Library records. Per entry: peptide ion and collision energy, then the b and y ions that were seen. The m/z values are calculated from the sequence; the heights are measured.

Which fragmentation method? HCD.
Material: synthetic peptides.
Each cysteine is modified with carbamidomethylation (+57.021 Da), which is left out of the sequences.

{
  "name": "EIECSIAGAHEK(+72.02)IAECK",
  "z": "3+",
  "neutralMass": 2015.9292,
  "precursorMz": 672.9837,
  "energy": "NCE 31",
  "msms": [[147.113, 1.000, "y1"], [243.134, 0.322, "b2"], [310.657, 0.013, "y5++"], [436.186, 0.012, "y3"], [507.223, 0.130, "y4"], [543.766, 0.038, "y8++"], [599.264, 0.193, "b11++"], [607.795, 0.532, "y10++"], [643.314, 0.117, "y11++"], [732.323, 0.010, "b6"], [755.864, 0.053, "b13++"], [803.360, 0.650, "b7"], [860.382, 0.132, "b8"], [935.919, 0.311, "b16++"], [944.451, 0.162, "y16++"], [1285.620, 0.016, "y11"]]
}

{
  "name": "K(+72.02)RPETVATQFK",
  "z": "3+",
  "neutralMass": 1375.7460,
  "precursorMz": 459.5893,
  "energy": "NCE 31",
  "msms": [[147.113, 1.000, "y1"], [292.164, 0.126, "b4++"], [294.181, 0.245, "y2"], [342.687, 0.057, "b5++"], [357.224, 0.179, "b2"], [392.222, 0.049, "b6++"], [422.240, 0.058, "y3"], [427.740, 0.074, "b7++"], [478.264, 0.024, "b8++"], [510.772, 0.071, "y9++"], [523.287, 0.349, "y4"], [542.293, 0.017, "b9++"], [583.320, 0.200, "b4"], [588.822, 0.007, "y10++"], [594.325, 0.728, "y5"], [684.367, 0.491, "b5"], [693.393, 0.178, "y6"], [783.436, 0.082, "b6"], [794.441, 0.034, "y7"], [854.473, 0.023, "b7"]]
}

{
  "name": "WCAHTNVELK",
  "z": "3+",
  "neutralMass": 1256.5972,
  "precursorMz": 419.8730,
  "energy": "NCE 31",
  "msms": [[147.113, 1.000, "y1"], [244.658, 0.006, "y4++"], [260.197, 0.930, "y2"], [278.110, 0.042, "b4++"], [301.679, 0.002, "y5++"], [347.117, 0.043, "b2"], [385.656, 0.054, "b6++"], [389.239, 0.130, "y3"], [418.154, 0.044, "b3"], [420.732, 0.458, "y7++"], [435.190, 0.036, "b7++"], [456.251, 0.203, "y8++"], [488.308, 0.085, "y4"], [499.711, 0.013, "b8++"], [536.266, 0.682, "y9++"], [555.213, 0.028, "b4"], [602.351, 0.188, "y5"], [656.261, 0.010, "b5"], [703.398, 0.251, "y6"], [770.304, 0.015, "b6"], [840.457, 0.131, "y7"], [869.372, 0.028, "b7"], [911.495, 0.005, "y8"], [998.415, 0.016, "b8"]]
}

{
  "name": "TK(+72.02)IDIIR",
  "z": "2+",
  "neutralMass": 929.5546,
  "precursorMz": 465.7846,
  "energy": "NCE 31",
  "msms": [[175.119, 0.193, "y1"], [288.203, 0.053, "y2"], [302.171, 0.324, "b2"], [322.187, 0.007, "b5++"], [401.287, 0.206, "y3"], [415.255, 0.092, "b3"], [415.261, 0.092, "y6++"], [516.314, 0.473, "y4"], [530.282, 0.025, "b4"], [629.398, 1.000, "y5"], [643.366, 0.022, "b5"], [829.514, 0.113, "y6"]]
}

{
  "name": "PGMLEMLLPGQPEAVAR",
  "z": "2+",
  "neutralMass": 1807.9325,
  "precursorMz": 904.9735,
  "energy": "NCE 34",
  "msms": [[155.081, 0.188, "b2"], [175.119, 0.108, "y1"], [246.156, 0.025, "y2"], [286.122, 0.307, "b3"], [345.224, 0.012, "y3"], [399.206, 0.125, "b4"], [416.262, 0.077, "y4"], [462.749, 0.008, "y9++"], [528.249, 0.179, "b5"], [642.357, 0.097, "y6"], [659.289, 0.132, "b6"], [770.416, 0.014, "y7"], [772.373, 0.109, "b7"], [827.437, 0.054, "y8"], [885.457, 0.020, "b8"], [924.490, 1.000, "y9"], [1037.574, 0.260, "y10"], [1150.658, 0.139, "y11"], [1281.698, 0.086, "y12"], [1410.741, 0.055, "y13"], [1523.825, 0.013, "y14"]]
}

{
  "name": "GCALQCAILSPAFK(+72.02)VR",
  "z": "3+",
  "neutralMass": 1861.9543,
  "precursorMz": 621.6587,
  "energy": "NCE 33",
  "msms": [[175.119, 0.154, "y1"], [274.187, 0.049, "y2"], [289.096, 0.045, "b3"], [311.190, 0.010, "y4++"], [395.235, 0.427, "y6++"], [402.181, 0.074, "b4"], [438.751, 0.037, "y7++"], [474.303, 0.085, "y3"], [530.239, 0.081, "b5"], [621.372, 0.451, "y4"], [692.409, 0.341, "y5"], [789.462, 1.000, "y6"], [876.494, 0.557, "y7"], [989.578, 0.364, "y8"], [1102.662, 0.076, "y9"], [1173.699, 0.026, "y10"]]
}

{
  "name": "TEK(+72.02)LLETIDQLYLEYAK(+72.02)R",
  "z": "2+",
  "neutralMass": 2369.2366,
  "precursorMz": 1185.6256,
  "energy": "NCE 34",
  "msms": [[175.119, 0.408, "y1"], [231.098, 0.060, "b2"], [375.235, 0.076, "y2"], [431.214, 1.000, "b3"], [446.272, 0.183, "y3"], [544.298, 0.368, "b4"], [609.336, 0.473, "y4"], [657.382, 0.136, "b5"], [738.378, 0.257, "y5"], [851.462, 0.303, "y6"], [1014.525, 0.543, "y7"], [1127.609, 0.244, "y8"], [1255.668, 0.449, "y9"], [1370.695, 0.695, "y10"], [1483.779, 0.471, "y11"], [1584.827, 0.485, "y12"], [1713.869, 0.456, "y13"], [1826.953, 0.252, "y14"], [1940.037, 0.123, "y15"]]
}

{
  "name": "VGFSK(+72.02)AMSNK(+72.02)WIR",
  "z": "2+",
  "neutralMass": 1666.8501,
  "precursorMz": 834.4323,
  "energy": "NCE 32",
  "msms": [[157.097, 0.174, "b2"], [175.119, 0.391, "y1"], [288.203, 0.171, "y2"], [304.166, 0.104, "b3"], [391.198, 0.069, "b4"], [438.240, 0.012, "y6++"], [474.282, 0.306, "y3"], [497.737, 0.004, "b9++"], [539.279, 0.013, "y8++"], [591.314, 0.057, "b5"], [639.337, 0.042, "y9++"], [662.351, 0.035, "b6"], [674.398, 0.129, "y4"], [682.853, 0.014, "y10++"], [747.376, 0.033, "b12++"], [756.387, 0.012, "y11++"], [788.441, 0.214, "y5"], [793.391, 0.020, "b7"], [875.473, 0.570, "y6"], [880.423, 0.005, "b8"], [994.466, 0.004, "b9"], [1006.514, 0.713, "y7"], [1077.551, 1.000, "y8"], [1194.582, 0.020, "b10"], [1277.667, 0.219, "y9"], [1364.699, 0.194, "y10"], [1380.662, 0.007, "b11"], [1493.746, 0.004, "b12"], [1511.767, 0.015, "y11"], [1568.789, 0.034, "y12"]]
}

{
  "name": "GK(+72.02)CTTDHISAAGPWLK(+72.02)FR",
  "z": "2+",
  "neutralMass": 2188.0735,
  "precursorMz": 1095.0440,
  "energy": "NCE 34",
  "msms": [[175.119, 0.370, "y1"], [258.145, 0.166, "b2"], [322.187, 0.105, "y2"], [522.303, 0.067, "y3"], [727.899, 0.061, "y12++"], [918.520, 0.167, "y6"], [975.541, 0.371, "y7"], [1046.578, 0.198, "y8"], [1117.615, 0.206, "y9"], [1204.647, 1.000, "y10"], [1271.568, 0.066, "b12"], [1317.731, 0.379, "y11"], [1454.790, 0.234, "y12"], [1569.817, 0.098, "y13"], [1670.865, 0.087, "y14"], [1771.913, 0.090, "y15"]]
}

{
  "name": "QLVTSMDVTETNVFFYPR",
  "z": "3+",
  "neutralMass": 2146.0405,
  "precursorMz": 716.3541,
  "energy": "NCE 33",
  "msms": [[175.119, 0.383, "y1"], [242.150, 0.248, "b2"], [272.172, 0.675, "y2"], [341.218, 0.139, "b3"], [435.235, 0.418, "y3"], [442.266, 0.038, "b4"], [529.298, 0.038, "b5"], [582.303, 0.439, "y4"], [660.339, 0.034, "b6"], [729.372, 1.000, "y5"], [775.365, 0.172, "b7"], [828.440, 0.300, "y6"], [874.434, 0.080, "b8"], [942.483, 0.276, "y7"], [975.482, 0.043, "b9"], [1043.531, 0.298, "y8"], [1172.573, 0.134, "y9"], [1273.621, 0.152, "y10"]]
}

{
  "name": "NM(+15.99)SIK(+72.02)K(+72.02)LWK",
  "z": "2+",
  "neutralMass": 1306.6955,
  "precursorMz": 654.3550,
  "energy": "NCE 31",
  "msms": [[147.113, 0.994, "y1"], [262.086, 0.971, "b2"], [333.192, 0.804, "y2"], [349.118, 0.371, "b3"], [423.758, 0.065, "y5++"], [446.276, 0.364, "y3"], [488.263, 0.022, "b7++"], [581.302, 0.014, "b8++"], [646.392, 0.462, "y4"], [662.318, 0.191, "b5"], [846.508, 0.730, "y5"], [959.592, 0.390, "y6"], [975.518, 0.048, "b7"], [1046.625, 1.000, "y7"]]
}

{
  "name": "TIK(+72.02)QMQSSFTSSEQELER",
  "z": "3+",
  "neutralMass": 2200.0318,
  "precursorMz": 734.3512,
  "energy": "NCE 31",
  "msms": [[175.119, 1.000, "y1"], [209.126, 0.008, "y3++"], [215.139, 0.325, "b2"], [272.160, 0.235, "b4++"], [304.162, 0.324, "y2"], [337.677, 0.012, "y5++"], [337.681, 0.012, "b5++"], [401.710, 0.318, "b6++"], [415.255, 0.164, "b3"], [417.246, 0.200, "y3"], [489.230, 0.265, "y8++"], [539.754, 0.078, "y9++"], [543.314, 0.270, "b4"], [546.288, 0.118, "y4"], [674.347, 0.688, "y5"], [674.354, 0.688, "b5"], [764.350, 0.039, "y13++"], [764.353, 0.039, "b13++"], [802.413, 0.183, "b6"], [803.389, 0.291, "y6"], [890.421, 0.440, "y7"], [949.446, 0.018, "b16++"], [976.477, 0.060, "b8"], [977.453, 0.632, "y8"], [1078.501, 0.593, "y9"], [1123.545, 0.071, "b9"], [1225.570, 0.081, "y10"], [1312.602, 0.048, "y11"], [1399.634, 0.013, "y12"]]
}

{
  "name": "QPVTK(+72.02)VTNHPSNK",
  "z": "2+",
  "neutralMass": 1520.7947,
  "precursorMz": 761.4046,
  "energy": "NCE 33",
  "msms": [[226.119, 0.053, "b2"], [261.156, 0.129, "y2"], [325.187, 0.071, "b3"], [348.188, 0.128, "y3"], [426.235, 0.085, "b4"], [445.241, 1.000, "y4"], [582.299, 0.116, "y5"], [599.315, 0.150, "y10++"], [688.352, 0.050, "b12++"], [696.342, 0.098, "y6"], [797.390, 0.497, "y7"], [896.458, 0.541, "y8"], [1096.575, 0.178, "y9"], [1197.622, 0.191, "y10"], [1296.691, 0.115, "y11"]]
}